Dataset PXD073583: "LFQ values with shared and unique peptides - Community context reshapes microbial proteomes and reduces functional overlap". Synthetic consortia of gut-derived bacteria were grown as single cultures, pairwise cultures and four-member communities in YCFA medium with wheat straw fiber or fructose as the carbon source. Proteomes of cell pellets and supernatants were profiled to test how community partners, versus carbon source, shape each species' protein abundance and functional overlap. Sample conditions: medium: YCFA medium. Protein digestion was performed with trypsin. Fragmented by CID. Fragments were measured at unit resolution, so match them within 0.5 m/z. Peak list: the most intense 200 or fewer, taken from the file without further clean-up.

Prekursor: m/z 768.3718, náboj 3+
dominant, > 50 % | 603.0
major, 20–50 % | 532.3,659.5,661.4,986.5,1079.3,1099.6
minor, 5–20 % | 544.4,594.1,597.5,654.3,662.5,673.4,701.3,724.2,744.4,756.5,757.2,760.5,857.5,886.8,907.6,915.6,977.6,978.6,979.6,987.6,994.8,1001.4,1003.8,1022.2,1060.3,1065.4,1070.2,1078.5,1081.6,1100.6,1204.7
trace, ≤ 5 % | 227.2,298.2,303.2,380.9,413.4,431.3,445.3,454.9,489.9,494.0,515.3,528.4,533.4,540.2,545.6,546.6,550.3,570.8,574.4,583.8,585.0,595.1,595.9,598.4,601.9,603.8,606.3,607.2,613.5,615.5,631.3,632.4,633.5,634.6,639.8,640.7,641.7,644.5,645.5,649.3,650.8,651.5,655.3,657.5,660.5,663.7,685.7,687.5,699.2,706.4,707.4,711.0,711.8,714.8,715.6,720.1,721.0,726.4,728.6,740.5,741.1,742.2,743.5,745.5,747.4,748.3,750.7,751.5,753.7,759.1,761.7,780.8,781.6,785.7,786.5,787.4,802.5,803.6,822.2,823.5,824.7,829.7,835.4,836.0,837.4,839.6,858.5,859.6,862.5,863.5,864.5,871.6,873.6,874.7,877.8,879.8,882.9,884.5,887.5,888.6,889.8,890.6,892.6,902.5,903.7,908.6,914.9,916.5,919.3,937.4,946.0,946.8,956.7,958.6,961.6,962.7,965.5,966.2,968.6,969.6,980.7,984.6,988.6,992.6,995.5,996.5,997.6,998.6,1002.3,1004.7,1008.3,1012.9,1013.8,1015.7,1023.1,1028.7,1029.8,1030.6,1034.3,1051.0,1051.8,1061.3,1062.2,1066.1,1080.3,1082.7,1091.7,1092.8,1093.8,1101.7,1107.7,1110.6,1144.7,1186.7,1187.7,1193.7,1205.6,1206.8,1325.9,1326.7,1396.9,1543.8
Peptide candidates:
1. ALIDDSEIELPEAM[Oxidation]VETQQR (firm, 99%)
Mods: oxidation on M14
Chemical formula: C96H159N25O38S
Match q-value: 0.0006
Protein: Trigger factor (tig, A0A1M6FL79)
Residues: 294-313
Observed mass: 2302.094 Da
Annotation:
m/z 303.2: y2
m/z 431.3: y3
m/z 532.3: y4
m/z 661.4: y5
m/z 760.5: y6
m/z 907.6: y7
m/z 978.6: y8
m/z 1204.7: y10
m/z 603.0: y10(2+)
m/z 659.5: y11(2+)
m/z 724.2: y12(2+)
m/z 888.6: y15(2+)
m/z 946.0: y16(2+)
m/z 1003.8: y17(2+)
m/z 1060.3: y18(2+)
m/z 298.2: b3
m/z 528.4: b5
m/z 744.4: b7
m/z 857.5: b8
m/z 986.5: b9
m/z 1099.6: b10
m/z 1065.4: b19(2+)
m/z 533.4: y4 isotope
m/z 662.5: y5 isotope
m/z 745.5: b7 isotope
m/z 761.7: y6 isotope
m/z 858.5: b8 isotope
m/z 908.6: y7 isotope
m/z 979.6: y8 isotope
m/z 987.6: b9 isotope
m/z 1100.6: b10 isotope
m/z 1205.6: y10 isotope